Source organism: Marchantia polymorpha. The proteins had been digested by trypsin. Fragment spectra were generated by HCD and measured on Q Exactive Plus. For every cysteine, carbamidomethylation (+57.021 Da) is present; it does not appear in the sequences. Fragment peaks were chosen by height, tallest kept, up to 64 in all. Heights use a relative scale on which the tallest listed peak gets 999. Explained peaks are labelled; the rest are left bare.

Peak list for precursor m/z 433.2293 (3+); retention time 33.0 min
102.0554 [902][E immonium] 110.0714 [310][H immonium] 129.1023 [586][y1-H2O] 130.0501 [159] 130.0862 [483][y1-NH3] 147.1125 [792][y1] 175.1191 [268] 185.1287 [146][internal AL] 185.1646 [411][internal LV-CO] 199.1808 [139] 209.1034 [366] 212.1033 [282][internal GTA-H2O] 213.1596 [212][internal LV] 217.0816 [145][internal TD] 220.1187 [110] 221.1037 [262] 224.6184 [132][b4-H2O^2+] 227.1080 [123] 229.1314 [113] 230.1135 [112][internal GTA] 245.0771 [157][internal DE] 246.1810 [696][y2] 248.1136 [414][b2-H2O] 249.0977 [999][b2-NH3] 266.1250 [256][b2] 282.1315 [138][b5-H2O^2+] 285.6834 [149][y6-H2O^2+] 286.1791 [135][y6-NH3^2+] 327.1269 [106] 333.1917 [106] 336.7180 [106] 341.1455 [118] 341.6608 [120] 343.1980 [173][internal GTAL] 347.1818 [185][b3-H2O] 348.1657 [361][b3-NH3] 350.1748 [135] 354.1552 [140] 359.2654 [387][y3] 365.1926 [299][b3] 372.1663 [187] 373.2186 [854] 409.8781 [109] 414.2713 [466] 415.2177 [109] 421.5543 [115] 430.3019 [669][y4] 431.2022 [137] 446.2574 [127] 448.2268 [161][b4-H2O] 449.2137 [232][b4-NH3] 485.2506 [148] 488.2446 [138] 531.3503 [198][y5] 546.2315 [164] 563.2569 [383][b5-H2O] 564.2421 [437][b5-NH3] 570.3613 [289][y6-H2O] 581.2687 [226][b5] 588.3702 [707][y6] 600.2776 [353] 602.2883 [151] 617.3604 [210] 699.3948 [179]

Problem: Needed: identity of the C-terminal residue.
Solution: That is lysine (K).

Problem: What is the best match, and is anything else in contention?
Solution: QHVTDEGTALVK (99%)

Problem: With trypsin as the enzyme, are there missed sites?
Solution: Count: 0.

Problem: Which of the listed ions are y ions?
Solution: y1, y2, y3, y4, y5 and y6.

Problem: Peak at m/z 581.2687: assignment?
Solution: The peak at m/z 581.2687 is b5: the first 5 residues (QHVTD), charge 1+.